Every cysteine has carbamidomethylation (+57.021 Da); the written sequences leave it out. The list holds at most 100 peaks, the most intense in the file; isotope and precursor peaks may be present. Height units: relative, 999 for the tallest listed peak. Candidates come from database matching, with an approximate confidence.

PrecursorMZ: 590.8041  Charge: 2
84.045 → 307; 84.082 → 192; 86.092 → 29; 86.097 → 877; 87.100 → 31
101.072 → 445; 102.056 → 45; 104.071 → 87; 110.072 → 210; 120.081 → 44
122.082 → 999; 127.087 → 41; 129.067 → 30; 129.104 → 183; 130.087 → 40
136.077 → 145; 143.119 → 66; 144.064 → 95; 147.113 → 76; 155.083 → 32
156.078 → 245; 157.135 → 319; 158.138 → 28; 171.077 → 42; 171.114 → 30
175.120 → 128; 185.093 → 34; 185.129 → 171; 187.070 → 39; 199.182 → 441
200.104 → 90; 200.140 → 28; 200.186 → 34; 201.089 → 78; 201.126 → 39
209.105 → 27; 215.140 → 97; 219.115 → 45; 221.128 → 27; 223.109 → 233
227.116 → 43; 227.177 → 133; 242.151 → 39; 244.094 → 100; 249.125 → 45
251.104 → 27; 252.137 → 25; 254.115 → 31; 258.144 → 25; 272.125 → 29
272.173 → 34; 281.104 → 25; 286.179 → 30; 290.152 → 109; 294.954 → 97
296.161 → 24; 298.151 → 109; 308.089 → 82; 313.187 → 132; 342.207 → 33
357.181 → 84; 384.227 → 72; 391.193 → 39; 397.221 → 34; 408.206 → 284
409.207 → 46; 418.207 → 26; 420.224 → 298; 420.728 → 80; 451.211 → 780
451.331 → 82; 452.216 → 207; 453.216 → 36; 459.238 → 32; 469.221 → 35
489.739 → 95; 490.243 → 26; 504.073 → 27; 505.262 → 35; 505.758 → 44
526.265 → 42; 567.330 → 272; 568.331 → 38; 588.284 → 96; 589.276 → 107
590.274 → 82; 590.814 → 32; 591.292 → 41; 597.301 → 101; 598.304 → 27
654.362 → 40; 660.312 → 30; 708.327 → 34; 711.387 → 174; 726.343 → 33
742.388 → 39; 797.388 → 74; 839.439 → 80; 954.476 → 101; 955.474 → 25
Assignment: ALQAAEAEVAAH
Probability correct: 99%
Alternatives: none in contention
Modifications: none; Theoretical neutral mass: 1179.5884 Da; Precursor mass error: +4.4 ppm; Backbone bonds with an ion: 10 of 11; Protein: Putative tropomyosin (A0A4D5RAX6)
What each peak is: 156.08 -> y1+; 227.12 -> y2+; 298.15 -> y3+; 397.22 -> y4+; 526.27 -> y5+; 597.30 -> y6+; 726.34 -> y7+; 797.39 -> y8+; 185.13 -> b2+; 313.19 -> b3+; 384.23 -> b4+; 209.11 -> y2-H2O+; 290.15 -> y6-H2O++; 708.33 -> y7-H2O+; 489.74 -> y10-H2O++; 296.16 -> b3-NH3+; 157.14 -> a2+; 242.15 -> int. VAA; 254.12 -> int. AAE-H2O; 272.13 -> int. AAE; 84.05 -> immonium E-H2O; 86.10 -> immonium L/I; 101.07 -> immonium Q; 102.06 -> immonium E; 110.07 -> immonium H; 87.10 -> immonium L/I 13C; 158.14 -> a2+ 13C; 490.24 -> y10-H2O++ 13C; 598.30 -> y6+ 13C

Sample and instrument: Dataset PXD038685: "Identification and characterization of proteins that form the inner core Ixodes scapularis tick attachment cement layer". Species listed for the study: Ixodes scapularis and Oryctolagus cuniculus. Sample details: extract: urea protein extract, trypsin digest. The peptides come from proteins digested with trypsin. Acquisition was done on Q Exactive HF.